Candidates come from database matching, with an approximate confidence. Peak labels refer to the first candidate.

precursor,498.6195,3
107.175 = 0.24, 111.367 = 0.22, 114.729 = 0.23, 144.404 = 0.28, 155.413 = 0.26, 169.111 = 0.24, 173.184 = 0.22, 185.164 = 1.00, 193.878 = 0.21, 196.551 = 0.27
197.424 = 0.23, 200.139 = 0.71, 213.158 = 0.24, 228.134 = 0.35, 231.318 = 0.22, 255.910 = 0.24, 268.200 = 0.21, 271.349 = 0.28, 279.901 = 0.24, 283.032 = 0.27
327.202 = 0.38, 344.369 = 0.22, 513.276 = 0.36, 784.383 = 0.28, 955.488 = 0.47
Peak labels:
- 513.276: y5+
- 955.488: y10+
- 213.158: b2+
- 327.202: b3+
- 185.164: a2+
Best match: IVNIVSGALNHAASK
Reliability: 90%
Elemental formula: C65H112N20O20 | Precursor error: +0.3 ppm | Explained intensity: 31% | Bonds covered: 4 of 14

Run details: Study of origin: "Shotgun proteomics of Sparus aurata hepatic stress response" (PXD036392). Species: Sparus aurata. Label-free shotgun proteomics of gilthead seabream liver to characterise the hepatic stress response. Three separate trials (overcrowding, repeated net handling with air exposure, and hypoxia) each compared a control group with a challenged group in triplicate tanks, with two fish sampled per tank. Conditions of this sample: material: liver; trial: net handling; time: 45 days. Protease: trypsin. The experiment used Q Exactive as its mass spectrometer.